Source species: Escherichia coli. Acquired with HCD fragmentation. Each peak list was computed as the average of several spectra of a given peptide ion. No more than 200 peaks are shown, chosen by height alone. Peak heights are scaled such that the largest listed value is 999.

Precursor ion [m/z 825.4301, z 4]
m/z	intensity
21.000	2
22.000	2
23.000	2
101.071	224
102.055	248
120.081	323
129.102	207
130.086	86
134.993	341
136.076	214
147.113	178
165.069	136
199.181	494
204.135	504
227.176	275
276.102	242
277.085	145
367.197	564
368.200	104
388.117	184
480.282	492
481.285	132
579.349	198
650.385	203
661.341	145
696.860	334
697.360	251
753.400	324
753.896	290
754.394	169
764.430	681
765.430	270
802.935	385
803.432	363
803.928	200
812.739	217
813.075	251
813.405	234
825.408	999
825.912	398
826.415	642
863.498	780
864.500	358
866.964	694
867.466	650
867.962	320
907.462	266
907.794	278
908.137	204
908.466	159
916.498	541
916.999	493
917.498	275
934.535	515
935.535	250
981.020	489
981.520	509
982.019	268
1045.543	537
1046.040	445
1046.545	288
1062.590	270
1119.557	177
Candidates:
1. IITDNLKQEEHAIVQVEEM(ox)QAVNAVLYGK - 99%
Mods: oxidation on M19; Calculated monoisotopic mass: 3297.6915 Da; Bonds covered: 19 of 28; Order taken from the database: T3-H11
Fragment matches: {"863.498": "y8+", "866.964": "b15++", "764.430": "y7+", "867.466": "b15++ iso1", "367.197": "y3+", "916.498": "b16++", "1045.543": "b18++", "934.535": "y9+", "981.520": "b17++ iso1", "204.135": "y2+", "199.181": "a2+", "916.999": "b16++ iso1", "480.282": "y4+", "981.020": "b17++", "1046.040": "b18++ iso1", "802.935": "b14++", "803.432": "b14++ iso1", "864.500": "y8+ iso1", "696.860": "b12++", "753.400": "b13++", "867.962": "b15++ iso2", "753.896": "b13++ iso1", "1046.545": "b18++ iso2", "907.794": "b24+++ iso1", "227.176": "b2+", "917.498": "b16++ iso2", "1062.590": "y10+", "765.430": "y7+ iso1", "982.019": "b17++ iso2", "907.462": "b24+++", "813.075": "b21+++ iso1", "697.360": "b12++ iso1", "935.535": "y9+ iso1", "102.055": "immonium E", "276.102": "internal M(ox)Q", "813.405": "b21+++ iso2", "101.071": "immonium Q", "812.739": "b21+++", "136.076": "immonium Y", "129.102": "y1-H2O+", "908.137": "b24+++ iso2", "650.385": "y6+", "803.928": "b14++ iso2", "579.349": "y5+", "147.113": "y1+", "754.394": "b13++ iso2", "908.466": "b24+++ iso3", "661.341": "b11++", "277.085": "internal EM(ox)", "481.285": "y4+ iso1", "368.200": "y3+ iso1", "130.086": "y1-NH3+"}